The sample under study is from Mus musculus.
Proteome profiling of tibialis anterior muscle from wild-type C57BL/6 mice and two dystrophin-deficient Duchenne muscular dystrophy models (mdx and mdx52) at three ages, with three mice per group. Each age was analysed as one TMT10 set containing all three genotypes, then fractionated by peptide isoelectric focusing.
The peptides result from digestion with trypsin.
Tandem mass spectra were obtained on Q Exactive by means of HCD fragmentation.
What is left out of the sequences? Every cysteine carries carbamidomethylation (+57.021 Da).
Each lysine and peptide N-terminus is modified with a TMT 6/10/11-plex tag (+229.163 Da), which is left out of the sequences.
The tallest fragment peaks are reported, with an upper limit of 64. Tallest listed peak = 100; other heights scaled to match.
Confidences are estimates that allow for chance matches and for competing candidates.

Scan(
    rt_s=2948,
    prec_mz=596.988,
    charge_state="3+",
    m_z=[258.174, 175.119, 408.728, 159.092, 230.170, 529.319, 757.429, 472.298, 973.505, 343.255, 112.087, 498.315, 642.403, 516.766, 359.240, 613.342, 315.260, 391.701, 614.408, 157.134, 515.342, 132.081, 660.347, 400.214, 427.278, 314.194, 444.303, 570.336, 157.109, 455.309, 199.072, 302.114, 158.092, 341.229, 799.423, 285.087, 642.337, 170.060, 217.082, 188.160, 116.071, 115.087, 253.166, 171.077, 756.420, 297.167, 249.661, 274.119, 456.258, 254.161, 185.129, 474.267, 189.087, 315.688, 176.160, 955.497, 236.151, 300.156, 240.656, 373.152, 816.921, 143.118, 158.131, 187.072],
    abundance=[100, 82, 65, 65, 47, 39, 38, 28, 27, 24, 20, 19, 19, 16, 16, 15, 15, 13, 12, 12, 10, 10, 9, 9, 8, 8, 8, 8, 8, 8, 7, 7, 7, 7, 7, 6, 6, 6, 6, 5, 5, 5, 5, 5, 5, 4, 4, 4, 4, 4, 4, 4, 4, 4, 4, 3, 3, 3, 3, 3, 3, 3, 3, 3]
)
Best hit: LEGLDTDWDALRR
Certainty: 99%
PTMs: only the fixed ones; Molecular formula: C75[13C]4H126N21[15N]O25; Theoretical neutral mass: 1787.9369 Da; Share of listed intensity explained: 84%; Bond coverage: 10 of 12; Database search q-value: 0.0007; Protein match: Spectrin beta chain, erythrocytic (Sptb, P15508); Measured neutral mass: 1787.942 Da; Stretches of unproven order: T6-D7, L11-R12
Assignments:
- 112.087: immonium R-17
- 157.109: y1-18
- 157.134: internal-AL-28
- 158.092: y1-17
- 159.092: immonium W
- 175.119: y1
- 185.129: internal-AL
- 187.072: internal-EG
- 189.087: internal-DT-28
- 199.072: internal-DT-18
- 217.082: internal-DT
- 230.170: whole tag
- 249.661: y4-17(2+)
- 258.174: y4(2+)
- 274.119: internal-DW-28
- 300.156: internal-EGL
- 302.114: internal-DW
- 314.194: y2-17
- 315.260: a1
- 315.688: y5(2+)
- 341.229: internal-ALR
- 343.255: b1
- 373.152: internal-WDA
- 400.214: y6-17(2+)
- 408.728: y6(2+)
- 427.278: y3-17
- 444.303: y3
- 456.258: internal-DALR
- 472.298: b2
- 498.315: y4-17
- 515.342: y4
- 516.766: y8(2+)
- 529.319: b3
- 613.342: y5-17
- 614.408: a4
- 642.403: b4
- 757.429: b5
- 799.423: y6-17
- 955.497: b7-18
- 973.505: b7